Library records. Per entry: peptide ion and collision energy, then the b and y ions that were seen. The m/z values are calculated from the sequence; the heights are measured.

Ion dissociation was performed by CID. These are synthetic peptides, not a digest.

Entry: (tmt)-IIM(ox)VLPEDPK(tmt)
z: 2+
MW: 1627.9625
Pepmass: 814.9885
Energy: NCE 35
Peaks
• 1286.72|300 = y9
• 1173.64|200 = y8
• 1156.65|7099 = b8
• 1041.62|300 = b7
• 1026.60|200 = y7
• 927.53|500 = y6
• 815.53|100 = b5
• 702.44|1200 = b4
• 603.37|500 = b3
• 588.36|200 = y3
• 473.33|9999 = y2
• 456.34|400 = b2
• 376.28|400 = y1
• 343.25|300 = b1
$$$$

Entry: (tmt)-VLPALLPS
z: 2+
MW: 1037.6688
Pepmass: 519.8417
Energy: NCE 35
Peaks
• 836.58|9999 = b6
• 723.50|800 = b5
• 442.32|1200 = b2
• 316.19|400 = y3
• 203.10|4799 = y2
$$$$

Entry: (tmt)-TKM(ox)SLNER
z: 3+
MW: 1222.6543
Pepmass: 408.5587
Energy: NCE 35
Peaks
• 765.36|300 = y6
• 618.32|3501 = y5
• 606.35|100 = b3
• 531.29|1600 = y4
• 525.28|400 = b7^2
• 460.76|1999 = b6^2
• 459.31|9701 = b2
• 418.20|3000 = y3
• 383.18|9999 = y6^2
• 347.19|900 = b4^2
• 331.22|300 = b1
• 309.66|200 = y5^2
• 304.16|800 = y2
• 303.68|2099 = b3^2
• 230.16|700 = b2^2
• 175.12|600 = y1
$$$$

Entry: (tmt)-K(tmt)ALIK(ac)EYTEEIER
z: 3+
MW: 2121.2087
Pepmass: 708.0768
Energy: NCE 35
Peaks
• 1535.80|200 = y12
• 1464.76|200 = y11
• 1351.67|900 = y10
• 1346.84|200 = b7
• 1238.59|1999 = y9
• 1183.78|600 = b6
• 1068.48|3300 = y8
• 1054.74|400 = b5
• 974.56|4199 = b12^2
• 939.44|3798 = y7
• 910.03|1600 = b11^2
• 884.63|1300 = b4
• 853.49|8300 = b10^2
• 788.97|1899 = b9^2
• 776.38|3000 = y6
• 771.55|1400 = b3
• 768.40|100 = y12^2
• 732.88|200 = y11^2
• 724.45|3601 = b8^2
• 676.34|9999 = y10^2
• 675.33|2500 = y5
• 673.93|4099 = b7^2
• 658.47|800 = b2
• 619.80|2300 = y9^2
• 592.39|9599 = b6^2
• 587.43|4199 = b1
• 546.29|1800 = y4
• 527.87|7900 = b5^2
• 442.82|3999 = b4^2
• 417.25|1999 = y3
• 386.28|4399 = b3^2
• 329.74|2099 = b2^2
• 304.16|300 = y2
• 294.22|800 = b1^2
$$$$

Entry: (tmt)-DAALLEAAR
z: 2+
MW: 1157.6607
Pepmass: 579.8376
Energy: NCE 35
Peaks
• 984.56|3000 = b8
• 913.52|4299 = b7
• 842.48|9999 = b6
• 814.48|5800 = y8
• 743.44|2099 = y7
• 713.44|5497 = b5
• 672.40|1500 = y6
• 600.36|6298 = b4
• 559.32|1999 = y5
• 487.27|2600 = b3
• 446.24|500 = y4
• 416.23|1600 = b2
• 345.20|3501 = b1
• 317.19|6201 = y3
• 246.16|100 = y2
• 175.12|1600 = y1
$$$$

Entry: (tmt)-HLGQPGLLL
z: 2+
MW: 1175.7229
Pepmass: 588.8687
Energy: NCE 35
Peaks
• 932.55|900 = b7
• 819.47|200 = b6
• 665.39|5200 = b4
• 537.33|200 = b3
• 523.32|9799 = b8^2
• 512.34|3401 = y5
• 480.31|300 = b2
• 466.78|9999 = b7^2
• 410.24|2700 = b6^2
• 381.73|600 = b5^2
• 367.23|100 = b1
• 333.20|300 = b4^2
• 245.19|200 = y2
$$$$

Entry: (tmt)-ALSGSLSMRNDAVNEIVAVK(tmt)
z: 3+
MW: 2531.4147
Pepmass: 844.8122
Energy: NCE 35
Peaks
• 1531.81|400 = b13
• 1400.79|200 = y11
• 1361.70|300 = b11
• 1286.75|300 = y10
• 1171.72|2800 = y9
• 1132.63|200 = b9
• 1116.61|2199 = y19^2
• 1100.69|500 = y8
• 1079.08|2199 = b19^2
• 1060.07|2600 = y18^2
• 1029.55|4499 = b18^2
• 1016.56|1200 = y17^2
• 1001.62|1200 = y7
• 994.03|5698 = b17^2
• 988.05|400 = y16^2
• 976.53|600 = b8
• 944.49|5800 = b16^2
• 887.58|9999 = y6
• 823.43|7597 = b14^2
• 778.95|700 = y12^2
• 766.41|2099 = b13^2
• 758.46|2900 = b6
• 716.87|1400 = b12^2
• 700.90|400 = y11^2
• 681.36|9701 = b11^2
• 645.38|4499 = b5
• 643.88|100 = y10^2
• 623.84|400 = b10^2
• 586.37|100 = y9^2
• 566.82|500 = b9^2
• 558.34|300 = b4
• 550.85|1200 = y8^2
• 546.38|3100 = y3
• 501.32|600 = b3
• 475.34|1999 = y2
• 444.29|300 = y6^2
• 414.29|900 = b2
• 376.28|3100 = y1
• 301.21|900 = b1
$$$$

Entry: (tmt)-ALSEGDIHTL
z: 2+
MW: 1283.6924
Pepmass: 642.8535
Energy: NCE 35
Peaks
• 1052.56|300 = b8
• 915.50|6000 = b7
• 871.42|100 = y8
• 802.41|9501 = b6
• 687.39|100 = b5
• 655.34|200 = y6
• 630.37|400 = b4
• 577.31|9999 = b9^2
• 526.78|4799 = b8^2
• 501.32|200 = b3
• 483.29|1999 = y4
• 414.29|300 = b2
• 370.21|900 = y3
• 328.17|100 = y6^2
• 301.21|200 = b1
• 233.15|100 = y2
$$$$

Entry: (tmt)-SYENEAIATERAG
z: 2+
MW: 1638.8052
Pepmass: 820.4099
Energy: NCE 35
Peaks
• 1337.64|1600 = b10
• 1323.62|2199 = y12
• 1208.60|800 = b9
• 1160.55|1500 = y11
• 1107.55|3300 = b8
• 1036.51|6401 = b7
• 1031.51|4499 = y10
• 923.43|7997 = b6
• 917.47|1300 = y9
• 852.39|6000 = b5
• 788.43|9799 = y8
• 782.89|3300 = b12^2
• 747.38|9999 = b11^2
• 723.35|2900 = b4
• 717.39|1800 = y7
• 662.31|100 = y12^2
• 609.31|3999 = b3
• 604.30|3501 = y6
• 580.78|300 = y11^2
• 533.27|1300 = y5
• 516.26|400 = y10^2
• 480.27|1400 = b2
• 459.24|200 = y9^2
• 432.22|500 = y4
• 359.20|100 = y7^2
• 317.20|1600 = b1
• 303.18|1600 = y3
$$$$

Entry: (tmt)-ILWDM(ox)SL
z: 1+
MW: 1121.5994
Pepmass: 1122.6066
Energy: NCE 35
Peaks
• 991.51|1400 = b6
• 904.48|1400 = b5
• 780.36|500 = y6
• 757.44|9999 = b4
• 667.28|100 = y5
• 642.42|1899 = b3
• 456.34|1800 = b2
• 343.25|800 = b1
$$$$

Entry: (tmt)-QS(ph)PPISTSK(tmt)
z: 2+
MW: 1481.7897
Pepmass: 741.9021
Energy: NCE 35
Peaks
• 958.58|9999 = y7
• 861.52|200 = y6
• 832.42|100 = b5
• 719.33|200 = b4
• 651.39|400 = y4
• 564.36|200 = y3
• 525.23|1000 = b2
• 479.79|100 = y7^2
• 463.31|200 = y2
• 376.28|200 = y1
• 358.23|400 = b1
$$$$